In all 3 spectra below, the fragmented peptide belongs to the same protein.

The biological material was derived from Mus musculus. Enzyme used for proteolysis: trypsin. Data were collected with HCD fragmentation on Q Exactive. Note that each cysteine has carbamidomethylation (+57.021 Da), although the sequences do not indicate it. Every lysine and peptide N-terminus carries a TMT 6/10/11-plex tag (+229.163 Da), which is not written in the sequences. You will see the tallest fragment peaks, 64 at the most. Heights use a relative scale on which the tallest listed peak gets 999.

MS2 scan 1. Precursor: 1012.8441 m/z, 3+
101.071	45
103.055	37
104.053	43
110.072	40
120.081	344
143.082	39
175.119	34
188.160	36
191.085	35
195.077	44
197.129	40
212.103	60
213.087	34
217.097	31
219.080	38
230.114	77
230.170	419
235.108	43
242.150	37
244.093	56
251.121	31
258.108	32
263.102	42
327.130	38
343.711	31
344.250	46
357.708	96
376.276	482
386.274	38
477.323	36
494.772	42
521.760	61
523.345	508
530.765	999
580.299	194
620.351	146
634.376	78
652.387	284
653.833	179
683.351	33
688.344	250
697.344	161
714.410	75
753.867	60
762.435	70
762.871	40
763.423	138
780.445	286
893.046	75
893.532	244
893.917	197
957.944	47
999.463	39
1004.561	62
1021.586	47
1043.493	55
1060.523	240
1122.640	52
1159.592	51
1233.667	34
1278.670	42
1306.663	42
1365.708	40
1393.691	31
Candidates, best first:
  RAGAEGSSN[Deamidated]VFSMFDQTQIQEFK	firm
Marked peaks: y1 at 376.276, y2 at 523.345, y3 at 652.387, y4 at 780.445, y5 at 893.532, y6 at 1021.586, y7 at 1122.640, b1 at 386.274, b5 at 714.410, b5 2+ at 357.708, b9 at 1060.523, b9 2+ at 530.765, b10 at 1159.592, b10 2+ at 580.299, b11 at 1306.663, b11 2+ at 653.833, b12 at 1393.691, b12 2+ at 697.344, b13 2+ at 762.871, b15 2+ at 893.917, b16 2+ at 957.944, y3-H2O at 634.376, y4-H2O at 762.435, y4-NH3 at 763.423, y6-NH3 at 1004.561, y8-NH3 at 1233.667, b9-NH3 at 1043.493, b9-H2O 2+ at 521.760, b12-H2O 2+ at 688.344, b13-H2O 2+ at 753.867, b17-H2O 2+ at 999.463, a11 at 1278.670, int. SM-CO at 191.085, int. QT-H2O at 212.103, int. FS-H2O at 217.097, int. SM at 219.080, int. QT at 230.114, int. FS at 235.108, int. QI at 242.150, int. DQ at 244.093, int. QE at 258.108, int. FD at 263.102, imm Q at 101.071, imm M at 104.053, imm F at 120.081, whole tag at 230.170

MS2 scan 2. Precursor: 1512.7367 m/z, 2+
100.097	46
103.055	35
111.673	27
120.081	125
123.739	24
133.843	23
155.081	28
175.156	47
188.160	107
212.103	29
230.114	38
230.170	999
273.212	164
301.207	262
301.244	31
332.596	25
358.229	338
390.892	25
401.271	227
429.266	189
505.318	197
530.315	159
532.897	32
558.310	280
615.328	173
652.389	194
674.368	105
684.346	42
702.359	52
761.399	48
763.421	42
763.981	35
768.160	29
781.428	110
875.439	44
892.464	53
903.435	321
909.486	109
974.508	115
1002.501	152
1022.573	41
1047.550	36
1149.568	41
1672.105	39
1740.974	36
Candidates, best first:
  AGAEGSSNVFSM[Oxidation]FDQTQIQEFKE	firm
Marked peaks: y2 at 505.318, y3 at 652.389, y4 at 781.428, y5 at 909.486, y6 at 1022.573, b1 at 301.207, b2 at 358.229, b3 at 429.266, b4 at 558.310, b5 at 615.328, b6 at 702.359, b8 at 903.435, b9 at 1002.501, b10 at 1149.568, y4-H2O at 763.421, y5-NH3 at 892.464, b6-H2O at 684.346, a1 at 273.212, a3 at 401.271, a4 at 530.315, a6 at 674.368, a8 at 875.439, a9 at 974.508, int. QT-H2O at 212.103, int. QT at 230.114, imm F at 120.081, whole tag at 230.170

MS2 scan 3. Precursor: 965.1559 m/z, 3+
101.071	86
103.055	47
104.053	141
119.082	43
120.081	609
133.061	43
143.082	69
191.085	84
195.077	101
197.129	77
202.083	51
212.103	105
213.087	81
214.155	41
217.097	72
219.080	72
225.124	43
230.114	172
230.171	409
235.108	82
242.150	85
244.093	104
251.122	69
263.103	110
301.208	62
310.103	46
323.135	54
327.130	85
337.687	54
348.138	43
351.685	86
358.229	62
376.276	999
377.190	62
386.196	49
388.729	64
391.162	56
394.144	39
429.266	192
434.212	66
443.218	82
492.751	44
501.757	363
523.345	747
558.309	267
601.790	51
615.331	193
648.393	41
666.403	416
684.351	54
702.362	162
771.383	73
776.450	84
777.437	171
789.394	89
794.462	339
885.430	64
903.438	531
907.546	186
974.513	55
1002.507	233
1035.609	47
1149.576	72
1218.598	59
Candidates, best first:
  AGAEGSSNVFSMFDQTQIQE[Methyl]FK	good
Marked peaks: y1 at 376.276, y2 at 523.345, y3 at 666.403, y4 at 794.462, y5 at 907.546, y6 at 1035.609, b1 at 301.208, b2 at 358.229, b3 at 429.266, b4 at 558.309, b5 at 615.331, b6 at 702.362, b7 at 789.394, b8 at 903.438, b9 at 1002.507, b10 at 1149.576, y3-H2O at 648.393, y4-H2O at 776.450, y4-NH3 at 777.437, y4-H2O 2+ at 388.729, b6-H2O at 684.351, b7-H2O at 771.383, b8-H2O at 885.430, b11-H2O at 1218.598, a9 at 974.513, int. SM-CO at 191.085, int. SN at 202.083, int. QT-H2O at 212.103, int. QI-CO at 214.155, int. FS-H2O at 217.097, int. SM at 219.080, int. QT at 230.114, int. FS at 235.108, int. QI at 242.150, int. DQ at 244.093, int. FD at 263.103, int. FDQ at 391.162, int. MFD at 394.144, imm Q at 101.071, imm M at 104.053, imm F at 120.081, whole tag at 230.171

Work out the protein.
Myosin regulatory light chain 11 (Myl11, P97457).

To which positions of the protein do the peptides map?
RAGAEGSSNVFSMFDQTQIQEFK (9-31), AGAEGSSNVFSMFDQTQIQEFK (10-31), AGAEGSSNVFSMFDQTQIQEFKE (10-32).

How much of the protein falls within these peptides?
24 of 169 residues covered (14%).